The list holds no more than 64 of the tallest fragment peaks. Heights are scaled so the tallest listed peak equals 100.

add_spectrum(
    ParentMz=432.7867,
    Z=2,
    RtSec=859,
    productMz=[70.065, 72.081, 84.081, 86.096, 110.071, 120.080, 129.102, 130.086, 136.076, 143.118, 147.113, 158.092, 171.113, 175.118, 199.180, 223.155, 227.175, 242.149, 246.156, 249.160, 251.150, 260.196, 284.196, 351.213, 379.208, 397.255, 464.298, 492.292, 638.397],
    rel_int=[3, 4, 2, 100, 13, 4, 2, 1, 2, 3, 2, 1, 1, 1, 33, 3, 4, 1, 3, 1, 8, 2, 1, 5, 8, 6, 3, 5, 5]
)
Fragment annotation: 84.081 is immonium K-NH3; 86.096 is immonium L/I; 110.071 is immonium H; 129.102 is y1-H2O; 130.086 is y1-NH3; 143.118 is internal LG-CO; 147.113 is y1; 171.113 is internal LG; 199.180 is a2; 223.155 is internal IH-CO; 227.175 is b2; 242.149 is internal LGA; 251.150 is internal IH; 260.196 is y2; 284.196 is b3; 379.208 is internal GAIH; 397.255 is y3; 638.397 is y6
Top candidate: LLGAIHLK
Certainty: secure
PTMs: none | Molecular formula: C41H73N11O9 | Observed mass: 863.559 Da

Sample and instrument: Digestion of the proteins employed trypsin. Instrument = Q Exactive; fragmentation = HCD.